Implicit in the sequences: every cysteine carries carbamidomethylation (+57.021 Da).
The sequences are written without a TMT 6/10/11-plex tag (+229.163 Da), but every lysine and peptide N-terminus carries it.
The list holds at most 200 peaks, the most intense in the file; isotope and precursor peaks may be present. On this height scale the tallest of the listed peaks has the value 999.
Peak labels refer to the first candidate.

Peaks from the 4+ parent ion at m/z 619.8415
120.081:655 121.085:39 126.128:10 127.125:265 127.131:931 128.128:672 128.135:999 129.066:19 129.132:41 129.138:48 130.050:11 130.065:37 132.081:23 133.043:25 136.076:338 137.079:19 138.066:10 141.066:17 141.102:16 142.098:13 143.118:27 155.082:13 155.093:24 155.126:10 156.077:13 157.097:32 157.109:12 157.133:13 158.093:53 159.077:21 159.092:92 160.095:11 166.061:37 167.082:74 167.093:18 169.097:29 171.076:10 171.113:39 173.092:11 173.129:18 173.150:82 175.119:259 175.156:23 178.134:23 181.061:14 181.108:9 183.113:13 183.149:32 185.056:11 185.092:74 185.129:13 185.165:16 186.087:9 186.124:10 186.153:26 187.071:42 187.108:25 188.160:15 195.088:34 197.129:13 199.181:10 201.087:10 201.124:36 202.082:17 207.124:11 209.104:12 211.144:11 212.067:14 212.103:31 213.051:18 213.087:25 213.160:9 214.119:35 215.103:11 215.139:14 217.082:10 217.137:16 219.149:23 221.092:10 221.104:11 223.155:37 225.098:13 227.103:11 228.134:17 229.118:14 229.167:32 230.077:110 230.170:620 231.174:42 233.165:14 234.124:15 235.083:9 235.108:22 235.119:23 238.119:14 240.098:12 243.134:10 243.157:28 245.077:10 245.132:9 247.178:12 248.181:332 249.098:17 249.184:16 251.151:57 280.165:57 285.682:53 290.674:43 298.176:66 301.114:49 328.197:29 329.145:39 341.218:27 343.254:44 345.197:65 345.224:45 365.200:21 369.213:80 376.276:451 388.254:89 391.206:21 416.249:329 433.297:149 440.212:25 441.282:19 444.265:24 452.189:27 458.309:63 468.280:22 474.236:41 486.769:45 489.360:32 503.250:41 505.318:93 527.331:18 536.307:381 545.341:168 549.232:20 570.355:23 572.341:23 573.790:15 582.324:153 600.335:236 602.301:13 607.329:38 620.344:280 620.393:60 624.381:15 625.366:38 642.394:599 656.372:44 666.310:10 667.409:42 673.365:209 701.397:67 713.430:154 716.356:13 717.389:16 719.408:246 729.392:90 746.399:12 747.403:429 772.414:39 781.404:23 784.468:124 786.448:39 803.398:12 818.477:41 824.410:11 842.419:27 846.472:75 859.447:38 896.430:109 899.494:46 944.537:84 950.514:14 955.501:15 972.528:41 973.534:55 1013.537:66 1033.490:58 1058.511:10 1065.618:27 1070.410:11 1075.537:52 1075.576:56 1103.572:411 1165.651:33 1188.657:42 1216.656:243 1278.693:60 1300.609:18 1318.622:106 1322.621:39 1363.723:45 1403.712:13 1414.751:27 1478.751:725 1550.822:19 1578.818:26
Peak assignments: tag reporter (128.135); tag reporter (127.131); b10 (1478.751); tag reporter (128.128); imm F (120.081); intact tag (230.170); y1 (376.276); b7 (1103.572); y2 (536.307); tag reporter (127.125); b8 (1216.656); y3 (673.365); a7 (1075.576); tag reporter (129.138); b9 (1363.723); intact tag M+1 (231.174); a8 (1188.657); tag reporter (129.132); y4 (786.448); imm F M+1 (121.085); b4 (772.414); b3-H2O (625.366); b10-CH4SO (1414.751); imm C(cam) (133.043); tag reporter (126.128)
Peptide matches:
1. QRQ(+0.98)EALM(+15.99)LFDVLIHCK | leaning
2. Q(+0.98)RQEALM(+15.99)LFDVLIHCK | doubtful
The fragments leave the site open.

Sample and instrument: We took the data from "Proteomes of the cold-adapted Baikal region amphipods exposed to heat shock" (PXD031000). Conditions of this sample: organism: Gammarus lacustris; material: whole body; mixed conditions: heat shock (24.6 °C, 24 h), control 6 °C before and after exposition, pooled reference. Digest: trypsin. The data come from Q Exactive. Where isotope peaks gave a fragment's charge, it was converted to its singly charged m/z.